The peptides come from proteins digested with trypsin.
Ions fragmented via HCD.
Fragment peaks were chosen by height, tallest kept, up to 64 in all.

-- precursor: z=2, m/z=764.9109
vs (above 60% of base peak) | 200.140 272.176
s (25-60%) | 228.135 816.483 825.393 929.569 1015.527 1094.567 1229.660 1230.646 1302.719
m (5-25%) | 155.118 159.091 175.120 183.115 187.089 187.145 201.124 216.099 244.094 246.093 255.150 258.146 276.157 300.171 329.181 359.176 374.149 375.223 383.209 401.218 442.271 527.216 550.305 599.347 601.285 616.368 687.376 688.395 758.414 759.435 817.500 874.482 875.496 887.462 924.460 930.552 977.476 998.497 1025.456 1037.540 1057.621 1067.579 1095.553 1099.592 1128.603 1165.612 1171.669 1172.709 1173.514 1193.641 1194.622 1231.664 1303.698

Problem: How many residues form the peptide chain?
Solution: Length: 13 residues.

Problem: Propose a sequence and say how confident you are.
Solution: WITLQEAGINLDR
P(correct): 99%

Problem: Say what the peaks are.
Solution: y1 +R 175.120; y6 687.376; y7 +A 758.414; y8 +E 887.462; y9 +Q 1015.527; y10 +L 1128.603; y11 +T 1229.660; b2 +WI 300.171; b3 +T 401.218; y9-17 998.497; b3-18 383.209; a2 272.176; immonium W 159.091